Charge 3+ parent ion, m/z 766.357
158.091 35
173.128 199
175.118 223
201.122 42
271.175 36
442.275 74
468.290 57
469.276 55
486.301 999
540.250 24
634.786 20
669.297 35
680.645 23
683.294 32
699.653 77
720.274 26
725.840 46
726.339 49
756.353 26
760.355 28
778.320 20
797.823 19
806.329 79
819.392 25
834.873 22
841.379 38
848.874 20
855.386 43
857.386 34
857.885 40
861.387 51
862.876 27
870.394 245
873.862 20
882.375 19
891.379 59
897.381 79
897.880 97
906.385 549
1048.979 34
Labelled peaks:
- y1 +R, 175.118
- y4 +PTL, 486.301
- y15++, 841.379
- y18+++ +PFN, 680.645
- y19++ +G, 1048.979
- y19+++, 699.653
- b2 +SL, 201.122
- y1-NH3, 158.091
- y2-NH3, 271.175
- y4-H2O, 468.290
- y4-NH3, 469.276
- a2, 173.128
- precursor-H2O+++, 760.355
Putative IDs:
* SLGPFNPGIWSGNIMSDPTLR, carrying a calcium ion in place of two protons (+37.947 Da) at an undetermined site, 0.40
* something unlisted, 0.60
Measured neutral mass: 2296.049 Da

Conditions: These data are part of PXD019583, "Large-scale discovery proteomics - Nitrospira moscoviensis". The sample analysed here came from Nitrospira moscoviensis. Protease used: trypsin. The mass spectrometer used for acquisition was Q Exactive.